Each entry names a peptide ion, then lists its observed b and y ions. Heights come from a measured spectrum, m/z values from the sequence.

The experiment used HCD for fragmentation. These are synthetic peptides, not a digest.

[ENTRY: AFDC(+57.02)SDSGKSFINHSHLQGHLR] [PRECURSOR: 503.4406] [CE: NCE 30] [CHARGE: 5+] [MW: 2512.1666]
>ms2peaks
175.1190   140 y1
219.1128   210 b2
288.2030   30 y2
334.1397   30 b3
362.2166   90 y6²⁺
400.2111   20 y10³⁺
425.2619   30 y3
430.7461   120 y7²⁺
437.9058   30 y11³⁺
474.2621   170 y8²⁺
482.2834   210 y4
486.9286   20 y12³⁺
515.9393   50 y13³⁺
542.7916   180 y9²⁺
558.6376   20 y14³⁺
577.6448   100 y15³⁺
599.8130   270 y10²⁺
606.6555   420 y16³⁺
610.3420   250 y5
644.9977   380 y17³⁺
656.3551   190 y11²⁺
674.0084   999 y18³⁺
723.4260   200 y6
727.3520   200 y19³⁺
729.8893   140 y12²⁺
765.6943   140 y20³⁺
773.4053   420 y13²⁺
837.4528   60 y14²⁺
860.4849   160 y7
865.9635   50 y15²⁺
909.4796   60 y16²⁺
947.5170   110 y8

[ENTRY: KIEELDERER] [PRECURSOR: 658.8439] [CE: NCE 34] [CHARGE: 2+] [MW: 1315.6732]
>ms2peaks
175.1190   999 y1
242.1863   57 b2
304.1616   264 y2
371.2289   132 b3
409.2118   264 y6²⁺
460.2627   358 y3
473.7331   453 y7²⁺
500.2715   94 b4
538.2543   698 y8²⁺
589.3052   830 y4
594.7964   528 y9²⁺
704.3322   207 y5
728.3825   679 b6
817.4163   94 y6
946.4589   132 y7
1013.5262   75 b8
1075.5015   377 y8
1142.5688   415 b9

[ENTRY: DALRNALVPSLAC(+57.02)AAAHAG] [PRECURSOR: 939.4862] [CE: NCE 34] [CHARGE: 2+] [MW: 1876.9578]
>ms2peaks
187.0713   20 b2
284.1353   829 y3
300.1554   30 b3
355.1725   200 y4
426.2096   100 y5
456.2565   70 b4
475.7745   30 b9²⁺
497.2467   50 y6
519.2905   30 b10²⁺
570.2994   30 b5
575.8326   30 b11²⁺
611.3511   70 b12²⁺
641.3365   30 b6
657.2773   60 y7
691.3665   20 b13²⁺
726.8850   20 b14²⁺
728.3145   50 y8
754.4206   210 b7
762.4036   30 b15²⁺
841.3985   20 y9
853.4890   999 b8
866.4516   130 b17²⁺
881.9727   30 y18²⁺
901.9702   90 b18²⁺
1025.4833   210 y11
1037.5739   60 b10
1124.5518   30 y12
1150.6578   60 b11
1221.6949   100 b12
1381.7256   20 b13
1452.7628   20 b14
1523.7999   20 b15
1594.8370   50 b16

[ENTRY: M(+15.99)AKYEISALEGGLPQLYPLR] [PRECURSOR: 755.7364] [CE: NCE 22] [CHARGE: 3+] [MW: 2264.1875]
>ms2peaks
175.1190   20 y1
385.2558   326 y3
443.7609   673 y7²⁺
455.7206   61 b8²⁺
500.3029   31 y8²⁺
512.2626   122 b9²⁺
548.3191   163 y4
557.3244   31 y10²⁺
576.7839   173 b10²⁺
605.2946   133 b11²⁺
621.8457   31 y11²⁺
633.8054   560 b12²⁺
639.2807   20 b5
661.4032   41 y5
678.3877   20 y12²⁺
690.3474   163 b13²⁺
752.3647   61 b6
789.4617   31 y6
802.9031   31 b15²⁺
839.3968   20 b7
859.4451   82 b16²⁺
886.5145   999 y7
910.4339   133 b8
940.9767   61 b17²⁺
999.5986   31 y8
1023.5179   61 b9
1056.6200   61 y9
1113.6415   153 y10
1152.5605   41 b10
1209.5820   10 b11
1242.6841   61 y11
1266.6035   102 b12
1379.6875   153 b13

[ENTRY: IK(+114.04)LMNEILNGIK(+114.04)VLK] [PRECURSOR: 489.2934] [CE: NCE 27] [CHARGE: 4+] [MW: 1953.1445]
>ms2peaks
147.1128   380 y1
260.1969   250 y2
301.2052   80 y4²⁺
333.5501   30 y8³⁺
356.2292   230 b2
357.7020   70 b5²⁺
357.7473   70 y5²⁺
359.2653   290 y3
371.2448   50 y9³⁺
386.2580   100 y6²⁺
422.2233   250 b6²⁺
443.2794   380 y7²⁺
469.3133   290 b3
478.7653   50 b7²⁺
499.8215   809 y8²⁺
535.3074   40 b8²⁺
556.3635   300 y9²⁺
592.3288   50 b9²⁺
600.3538   410 b4
601.4032   999 y4
620.8395   140 b10²⁺
677.3816   40 b11²⁺
677.9062   140 y11²⁺
743.4265   40 y12²⁺
771.5087   739 y6
843.4393   889 b6
885.5516   879 y7
956.5234   150 b7
998.6357   320 y8
1111.7197   40 y9

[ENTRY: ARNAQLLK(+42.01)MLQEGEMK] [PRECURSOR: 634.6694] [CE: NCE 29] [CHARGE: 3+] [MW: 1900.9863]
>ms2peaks
147.1128   220 y1
271.1457   120 b5²⁺
278.1533   260 y2
327.6877   120 b6²⁺
384.2298   40 b7²⁺
407.1959   40 y3
417.7049   30 y7²⁺
464.2173   320 y4
469.2825   490 b8²⁺
483.2252   30 y8²⁺
534.8028   120 b9²⁺
541.2841   519 b5
568.2780   140 y9²⁺
591.3448   20 b10²⁺
593.2599   410 y5
654.3682   889 b6
655.3741   280 b11²⁺
721.3185   609 y6
767.4523   589 b7
834.4026   749 y7
937.5578   480 b8
965.4431   999 y8
1068.5983   300 b9
1135.5486   529 y9
1181.6824   80 b10
1248.6327   100 y10

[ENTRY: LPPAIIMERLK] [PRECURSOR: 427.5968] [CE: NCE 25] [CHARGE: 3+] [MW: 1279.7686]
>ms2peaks
147.1128   10 y1
211.1441   110 b2
338.6942   10 y5²⁺
379.2340   30 b4
416.2980   20 y3
451.7782   30 y7²⁺
487.2968   40 y8²⁺
492.3181   40 b5
535.8232   999 y9²⁺
545.3406   50 y4
584.3495   470 y10²⁺
676.3810   100 y5
789.4651   90 y6
902.5492   60 y7
973.5863   30 y8

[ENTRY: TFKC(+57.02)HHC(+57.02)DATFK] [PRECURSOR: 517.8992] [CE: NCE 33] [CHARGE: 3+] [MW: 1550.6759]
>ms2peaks
147.1128   340 y1
249.1234   130 b2
294.1812   220 y2
371.1654   10 y6²⁺
395.2289   60 y3
406.1870   30 b6²⁺
439.6949   320 y7²⁺
466.2660   140 y4
486.2024   20 b7²⁺
508.2244   140 y8²⁺
537.2490   50 b4
543.7158   110 b8²⁺
579.2344   310 b9²⁺
581.2930   90 y5
588.2397   460 y9²⁺
629.7582   190 b10²⁺
652.2872   999 y10²⁺
674.3079   110 b5
703.2924   90 b11²⁺
725.8214   210 y11²⁺
741.3236   280 y6
811.3668   30 b6
878.3825   200 y7
1015.4414   100 y8
1157.4615   50 b9
1175.4720   50 y9

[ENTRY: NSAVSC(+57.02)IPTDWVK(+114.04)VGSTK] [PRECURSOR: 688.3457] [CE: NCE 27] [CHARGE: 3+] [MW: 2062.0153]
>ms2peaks
147.1128   50 y1
202.0822   490 b2
248.1605   30 y2
273.1194   450 b3
335.1925   50 y3
367.2138   20 y6²⁺
372.1878   220 b4
392.2140   190 y4
416.7480   30 y7²⁺
491.2824   160 y5
509.7876   50 y8²⁺
567.3011   20 y9²⁺
617.8250   30 y10²⁺
619.2504   20 b6
666.3513   989 y11²⁺
722.8934   190 y12²⁺
732.3345   40 b7
733.4203   270 y6
802.9087   80 y13²⁺
832.4887   160 y7
846.4247   420 y14²⁺
895.9589   200 y15²⁺
931.4775   160 y16²⁺
974.9935   40 y17²⁺
1018.5680   140 y8
1133.5950   80 y9
1234.6426   80 y10
1331.6954   999 y11
1444.7794   40 y12

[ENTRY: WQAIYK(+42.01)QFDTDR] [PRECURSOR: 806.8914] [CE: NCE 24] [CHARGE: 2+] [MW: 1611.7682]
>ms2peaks
175.1190   50 y1
290.1459   30 y2
315.1452   549 b2
386.1823   450 b3
391.1936   100 y3
499.2664   180 b4
506.2205   110 y4
557.7618   50 y8²⁺
614.3038   20 y9²⁺
649.8224   50 y10²⁺
653.2889   170 y5
662.3297   40 b5
713.8517   60 y11²⁺
781.3475   280 y6
832.4352   70 b6
951.4531   320 y7
960.4938   30 b7
1107.5621   20 b8
1114.5164   869 y8
1222.5891   30 b9
1227.6005   380 y9
1298.6376   999 y10
1426.6962   30 y11

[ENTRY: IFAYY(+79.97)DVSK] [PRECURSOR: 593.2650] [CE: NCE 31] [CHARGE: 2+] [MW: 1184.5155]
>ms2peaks
147.1128   30 y1
234.1448   40 y2
261.1598   310 b2
332.1969   70 b3
333.2133   60 y3
427.6702   30 y6²⁺
448.2402   50 y4
463.1888   40 y7²⁺
536.7230   50 y8²⁺
691.2698   160 y5
854.3332   340 y6
925.3703   999 y7
1072.4387   260 y8

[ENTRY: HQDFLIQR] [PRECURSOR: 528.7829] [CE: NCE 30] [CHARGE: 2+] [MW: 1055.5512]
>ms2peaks
175.1190   180 y1
266.1248   460 b2
303.1775   100 y2
381.1517   100 b3
416.2616   140 y3
460.2534   40 y7²⁺
641.3042   80 b5
676.4141   400 y5
754.3882   70 b6
791.4410   999 y6
882.4468   20 b7
919.4996   849 y7

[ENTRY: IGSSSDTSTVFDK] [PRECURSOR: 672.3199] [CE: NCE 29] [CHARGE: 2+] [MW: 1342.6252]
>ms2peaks
147.1128   220 y1
171.1128   809 b2
258.1448   360 b3
262.1397   310 y2
409.2082   599 y3
508.2766   100 y4
547.2358   50 b6
609.3243   80 y5
615.7779   70 y12²⁺
696.3563   310 y6
797.4039   390 y7
912.4309   440 y8
999.4630   789 y9
1086.4950   529 y10
1173.5270   380 y11
1230.5485   999 y12

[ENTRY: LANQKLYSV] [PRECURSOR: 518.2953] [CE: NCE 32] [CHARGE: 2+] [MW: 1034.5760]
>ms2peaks
118.0863   458 y1
185.1284   569 b2
205.1183   999 y2
299.1714   111 b3
368.1816   69 y3
426.2347   83 y7²⁺
427.2299   180 b4
555.3250   305 b5
609.3607   389 y5
668.4090   375 b6
737.4192   153 y6
831.4723   291 b7
851.4622   430 y7
918.5043   111 b8
922.4993   291 y8